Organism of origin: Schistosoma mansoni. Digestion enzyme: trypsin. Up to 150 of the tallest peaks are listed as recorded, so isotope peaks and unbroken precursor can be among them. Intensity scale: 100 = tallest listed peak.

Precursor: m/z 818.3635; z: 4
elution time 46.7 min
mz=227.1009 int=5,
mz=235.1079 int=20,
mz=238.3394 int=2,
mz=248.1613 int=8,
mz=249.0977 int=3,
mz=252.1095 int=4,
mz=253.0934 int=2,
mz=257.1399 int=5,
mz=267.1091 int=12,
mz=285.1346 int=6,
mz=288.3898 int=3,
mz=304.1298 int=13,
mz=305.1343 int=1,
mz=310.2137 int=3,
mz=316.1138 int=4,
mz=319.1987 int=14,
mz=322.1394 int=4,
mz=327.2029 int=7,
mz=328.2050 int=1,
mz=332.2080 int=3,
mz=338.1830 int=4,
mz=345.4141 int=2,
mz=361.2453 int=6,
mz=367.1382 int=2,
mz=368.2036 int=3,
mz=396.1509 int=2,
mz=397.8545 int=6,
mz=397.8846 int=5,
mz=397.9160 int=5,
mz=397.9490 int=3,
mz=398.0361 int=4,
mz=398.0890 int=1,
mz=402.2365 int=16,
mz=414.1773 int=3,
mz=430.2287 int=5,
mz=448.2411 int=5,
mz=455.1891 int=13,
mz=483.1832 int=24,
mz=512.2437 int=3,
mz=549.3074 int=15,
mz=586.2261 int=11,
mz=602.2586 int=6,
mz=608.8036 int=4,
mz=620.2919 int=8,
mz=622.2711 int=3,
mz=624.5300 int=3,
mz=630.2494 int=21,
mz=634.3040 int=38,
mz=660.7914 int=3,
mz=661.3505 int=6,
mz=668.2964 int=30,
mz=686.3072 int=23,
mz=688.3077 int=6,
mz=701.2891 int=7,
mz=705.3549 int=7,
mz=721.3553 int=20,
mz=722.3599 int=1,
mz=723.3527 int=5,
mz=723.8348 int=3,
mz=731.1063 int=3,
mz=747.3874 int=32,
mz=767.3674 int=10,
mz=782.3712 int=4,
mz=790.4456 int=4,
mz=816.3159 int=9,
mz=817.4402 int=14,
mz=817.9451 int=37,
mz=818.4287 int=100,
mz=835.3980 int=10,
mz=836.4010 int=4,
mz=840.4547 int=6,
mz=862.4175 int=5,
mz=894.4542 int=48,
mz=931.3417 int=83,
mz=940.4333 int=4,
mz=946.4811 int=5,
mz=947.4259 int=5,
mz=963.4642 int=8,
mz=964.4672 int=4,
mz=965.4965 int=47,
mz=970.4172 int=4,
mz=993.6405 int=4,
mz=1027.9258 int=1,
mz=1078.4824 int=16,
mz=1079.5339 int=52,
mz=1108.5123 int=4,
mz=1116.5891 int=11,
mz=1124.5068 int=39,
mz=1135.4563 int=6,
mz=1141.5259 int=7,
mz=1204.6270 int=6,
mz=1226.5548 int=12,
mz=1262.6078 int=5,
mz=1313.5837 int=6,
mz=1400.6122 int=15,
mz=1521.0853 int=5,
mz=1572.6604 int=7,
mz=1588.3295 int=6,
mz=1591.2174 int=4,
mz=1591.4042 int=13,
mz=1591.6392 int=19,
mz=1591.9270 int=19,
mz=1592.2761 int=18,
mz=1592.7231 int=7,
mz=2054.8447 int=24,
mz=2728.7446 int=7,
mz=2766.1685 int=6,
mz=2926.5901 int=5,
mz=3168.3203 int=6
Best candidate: DTEHFADDPNRHDIEFDHNAFLGEETAK [confident]
Share of listed intensity explained: 37% | Backbone bonds with an ion: 14 of 27 | Source protein: Reticulocalbin-3 (A0A3Q0KPD3) | Position in protein: 32-59 | Measured neutral mass: 3269.425 Da | Order not shown by the fragments: D1-H4, P9-F16, G23-E24, T26-K28
Fragment assignments: 319.20: y3; 448.24: y4; 634.30: y6; 747.39: y7; 894.45: y8; 965.50: y9; 1079.53: y10; 608.80: y11(2+); 483.18: b4; 630.25: b5; 701.29: b6; 816.32: b7; 931.34: b8; 970.42: b16(2+); 2054.84: b17; 1027.93: b17(2+); 430.23: y4-H2O; 455.19: a4; 602.26: a5; 316.11: internal-GEE; 367.14: internal-DHN; 368.20: internal-PNR; 414.18: internal-EHF; 620.29: internal-PNRHD